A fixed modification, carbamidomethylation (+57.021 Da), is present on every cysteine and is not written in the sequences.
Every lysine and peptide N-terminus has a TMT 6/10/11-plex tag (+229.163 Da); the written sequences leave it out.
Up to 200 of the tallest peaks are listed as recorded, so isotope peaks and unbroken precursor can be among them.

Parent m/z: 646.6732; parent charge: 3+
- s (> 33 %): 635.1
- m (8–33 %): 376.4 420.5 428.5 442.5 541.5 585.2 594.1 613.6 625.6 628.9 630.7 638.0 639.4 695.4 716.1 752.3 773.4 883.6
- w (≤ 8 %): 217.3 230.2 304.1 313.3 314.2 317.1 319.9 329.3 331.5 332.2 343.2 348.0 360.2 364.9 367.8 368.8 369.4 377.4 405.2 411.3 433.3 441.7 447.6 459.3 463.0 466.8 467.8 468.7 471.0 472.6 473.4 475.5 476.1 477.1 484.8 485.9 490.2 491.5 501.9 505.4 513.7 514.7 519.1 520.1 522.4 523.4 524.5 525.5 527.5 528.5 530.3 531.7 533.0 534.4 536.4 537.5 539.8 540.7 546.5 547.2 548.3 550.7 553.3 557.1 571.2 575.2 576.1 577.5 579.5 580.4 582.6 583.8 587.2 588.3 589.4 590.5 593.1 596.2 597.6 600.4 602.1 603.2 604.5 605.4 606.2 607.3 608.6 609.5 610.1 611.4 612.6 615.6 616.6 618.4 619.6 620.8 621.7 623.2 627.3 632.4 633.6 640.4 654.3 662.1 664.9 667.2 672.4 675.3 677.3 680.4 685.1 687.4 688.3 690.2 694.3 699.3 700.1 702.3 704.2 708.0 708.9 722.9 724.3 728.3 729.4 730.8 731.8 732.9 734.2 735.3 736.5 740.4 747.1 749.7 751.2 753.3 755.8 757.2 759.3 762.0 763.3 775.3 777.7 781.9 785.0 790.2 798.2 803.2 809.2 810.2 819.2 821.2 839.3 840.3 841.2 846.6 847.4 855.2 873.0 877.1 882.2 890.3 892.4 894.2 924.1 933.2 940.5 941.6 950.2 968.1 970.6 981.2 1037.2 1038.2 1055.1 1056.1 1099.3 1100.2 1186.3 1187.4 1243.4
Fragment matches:
- y1, 376.4
- y1 isotope, 377.4
- y6(2+), 420.5
- b2, 428.5
- b6(2+), 442.5
- b7(2+), 485.9
- y2, 523.4
- y2 isotope, 524.5
- y8(2+), 528.5
- b8-H2O(2+), 541.5
- b9(2+), 594.1
- b10-H2O(2+), 613.6
- b4, 639.4
- b4 isotope, 640.4
- y4-H2O, 677.3
- y4, 695.4
- y5, 752.3
- y5 isotope, 753.3
- b13(2+), 781.9
- b6, 883.6
- b7, 970.6
Best hit: VVPNPFSESGGDM(ox)K
How sure: firm
Theoretical neutral mass: 1936.9970 Da | Error: +0.4 ppm | Backbone bonds with an ion: 9 of 13 | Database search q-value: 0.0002 | From protein: DNA ligase 3 (LIG3, P49916) | Organism: Homo sapiens | Residues the ladder does not order: V1-V2, P3-N4, P5-F6, G11-D12

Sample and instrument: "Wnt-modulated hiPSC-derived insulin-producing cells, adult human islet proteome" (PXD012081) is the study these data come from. In terms of species, the sample is from Homo sapiens. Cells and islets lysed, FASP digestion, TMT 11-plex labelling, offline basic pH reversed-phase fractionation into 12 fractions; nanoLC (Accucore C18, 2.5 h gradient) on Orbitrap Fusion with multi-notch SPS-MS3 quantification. Conditions of this sample: run type: fraction series; material: hiPSC-derived pancreatic endocrine cells and adult pancreatic islets (mixed in TMT pool); extract: basic pH reversed-phase peptide fraction. The proteins were cleaved with trypsin. The measurements used Orbitrap Fusion as the mass spectrometer and CID for fragmentation. Low-resolution MS/MS; allow 0.5 m/z on fragment masses.